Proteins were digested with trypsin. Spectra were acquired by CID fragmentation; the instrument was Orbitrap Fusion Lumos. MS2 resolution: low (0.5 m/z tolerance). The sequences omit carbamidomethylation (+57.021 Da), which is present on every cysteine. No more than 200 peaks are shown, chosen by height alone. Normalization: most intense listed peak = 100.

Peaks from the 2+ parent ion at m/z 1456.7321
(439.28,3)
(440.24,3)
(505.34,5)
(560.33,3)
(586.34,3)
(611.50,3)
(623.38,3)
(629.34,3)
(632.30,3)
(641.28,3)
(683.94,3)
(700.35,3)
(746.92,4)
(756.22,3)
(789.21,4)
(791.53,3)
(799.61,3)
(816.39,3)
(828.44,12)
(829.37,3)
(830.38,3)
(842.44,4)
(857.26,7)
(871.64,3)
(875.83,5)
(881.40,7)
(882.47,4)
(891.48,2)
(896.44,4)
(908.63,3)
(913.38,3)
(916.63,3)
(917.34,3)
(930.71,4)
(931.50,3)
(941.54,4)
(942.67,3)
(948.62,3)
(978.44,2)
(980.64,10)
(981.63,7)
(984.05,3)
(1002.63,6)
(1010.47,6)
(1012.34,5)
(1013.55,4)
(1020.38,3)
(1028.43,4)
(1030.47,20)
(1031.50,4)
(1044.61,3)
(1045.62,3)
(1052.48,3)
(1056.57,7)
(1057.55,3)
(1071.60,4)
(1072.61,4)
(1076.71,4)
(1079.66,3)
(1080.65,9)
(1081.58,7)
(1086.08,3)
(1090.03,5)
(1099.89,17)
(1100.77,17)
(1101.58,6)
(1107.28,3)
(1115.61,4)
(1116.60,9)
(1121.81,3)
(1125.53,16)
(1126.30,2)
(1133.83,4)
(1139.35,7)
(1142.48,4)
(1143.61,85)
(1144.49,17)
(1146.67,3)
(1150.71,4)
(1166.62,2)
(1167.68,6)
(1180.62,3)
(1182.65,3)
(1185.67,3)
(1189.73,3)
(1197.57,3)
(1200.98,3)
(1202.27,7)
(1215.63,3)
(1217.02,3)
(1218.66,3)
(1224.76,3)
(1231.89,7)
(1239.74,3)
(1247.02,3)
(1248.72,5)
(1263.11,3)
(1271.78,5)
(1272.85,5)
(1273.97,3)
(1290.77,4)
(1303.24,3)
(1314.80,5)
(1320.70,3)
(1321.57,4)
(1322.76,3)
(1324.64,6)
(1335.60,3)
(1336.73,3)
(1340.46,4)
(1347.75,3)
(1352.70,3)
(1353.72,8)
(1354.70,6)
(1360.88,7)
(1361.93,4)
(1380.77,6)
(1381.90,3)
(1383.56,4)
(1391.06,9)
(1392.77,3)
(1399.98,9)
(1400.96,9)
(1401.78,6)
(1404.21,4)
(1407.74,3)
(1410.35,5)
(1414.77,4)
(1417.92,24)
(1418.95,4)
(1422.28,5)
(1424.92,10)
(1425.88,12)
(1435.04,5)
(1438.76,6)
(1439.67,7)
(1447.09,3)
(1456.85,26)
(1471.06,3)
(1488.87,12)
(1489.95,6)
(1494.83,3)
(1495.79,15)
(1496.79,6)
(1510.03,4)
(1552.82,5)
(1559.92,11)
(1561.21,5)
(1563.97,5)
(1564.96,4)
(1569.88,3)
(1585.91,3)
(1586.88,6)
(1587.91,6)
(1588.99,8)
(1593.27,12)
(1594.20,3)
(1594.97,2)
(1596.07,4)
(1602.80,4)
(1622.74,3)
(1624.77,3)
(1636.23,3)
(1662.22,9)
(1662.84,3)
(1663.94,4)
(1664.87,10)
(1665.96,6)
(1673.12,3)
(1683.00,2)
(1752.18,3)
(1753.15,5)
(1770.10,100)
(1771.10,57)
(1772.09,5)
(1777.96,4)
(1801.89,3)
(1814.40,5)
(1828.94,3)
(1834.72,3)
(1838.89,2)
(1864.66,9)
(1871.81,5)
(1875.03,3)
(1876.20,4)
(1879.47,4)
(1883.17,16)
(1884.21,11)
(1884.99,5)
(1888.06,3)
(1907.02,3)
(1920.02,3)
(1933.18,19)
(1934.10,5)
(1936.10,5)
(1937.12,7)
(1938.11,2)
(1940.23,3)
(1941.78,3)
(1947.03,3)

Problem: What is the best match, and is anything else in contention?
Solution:
  TTCGTDAWHLPLAAGPIAVVYNVDGVSK | near certain, 99%

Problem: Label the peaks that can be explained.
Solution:
505.34 y(5)
980.64 y(9)
1079.66 y(10)
1150.71 y(11)
1360.88 y(13)
1417.92 y(14)
1488.87 y(15)
1559.92 y(16)
1673.12 y(17)
1770.10 y(18)
1883.17 y(19)
1030.47 b(9)
1143.61 b(10)
1353.72 b(12)
1424.92 b(13)
1495.79 b(14)
1552.82 b(15)
1933.18 b(19)
1125.53 b(10)-H2O
1115.61 a(10)
981.63 y(9) iso1
1031.50 b(9) iso1
1144.49 b(10) iso1
1354.70 b(12) iso1
1361.93 y(13) iso1
1418.95 y(14) iso1
1489.95 y(15) iso1
1496.79 b(14) iso1
1771.10 y(18) iso1
1884.21 y(19) iso1
1934.10 b(19) iso1